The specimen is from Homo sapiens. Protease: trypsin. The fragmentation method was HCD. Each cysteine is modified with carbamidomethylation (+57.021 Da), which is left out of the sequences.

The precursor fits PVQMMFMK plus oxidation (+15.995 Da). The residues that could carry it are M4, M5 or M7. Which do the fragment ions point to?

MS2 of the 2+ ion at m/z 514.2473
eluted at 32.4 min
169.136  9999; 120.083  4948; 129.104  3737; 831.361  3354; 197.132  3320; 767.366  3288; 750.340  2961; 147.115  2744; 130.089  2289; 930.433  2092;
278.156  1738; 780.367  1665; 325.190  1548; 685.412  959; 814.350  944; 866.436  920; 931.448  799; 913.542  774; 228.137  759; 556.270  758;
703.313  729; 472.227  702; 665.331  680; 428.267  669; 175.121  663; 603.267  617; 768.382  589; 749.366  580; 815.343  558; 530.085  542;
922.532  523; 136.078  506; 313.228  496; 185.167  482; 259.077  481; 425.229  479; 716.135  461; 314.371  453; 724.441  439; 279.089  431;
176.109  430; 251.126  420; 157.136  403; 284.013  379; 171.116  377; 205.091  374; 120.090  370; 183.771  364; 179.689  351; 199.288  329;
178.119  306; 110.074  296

b(4) at 472.227 and y(4) at 556.270 can be explained by M4 but not by M5. y(2) at 278.156, y(4) at 556.270 and b(6) at 750.340 can be explained by M4 but not by M7. The modified residue is M4: PVQM(ox)MFMK.

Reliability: 98%
Labelled peaks: y(1) (147.115), y(2) (278.156), y(3) (425.229), y(4) (556.270), y(5) (703.313), y(6) (831.361), y(7) (930.433), b(2) (197.132), b(3) (325.190), b(4) (472.227), b(5) (603.267), b(6) (750.340), y(1)-18 (129.104), y(1)-17 (130.089), y(6)-64 (767.366), y(6)-17 (814.350), y(7)-64 (866.436), a(2) (169.136), int VQ (228.137), int M(ox)M (279.089), imm F (120.083)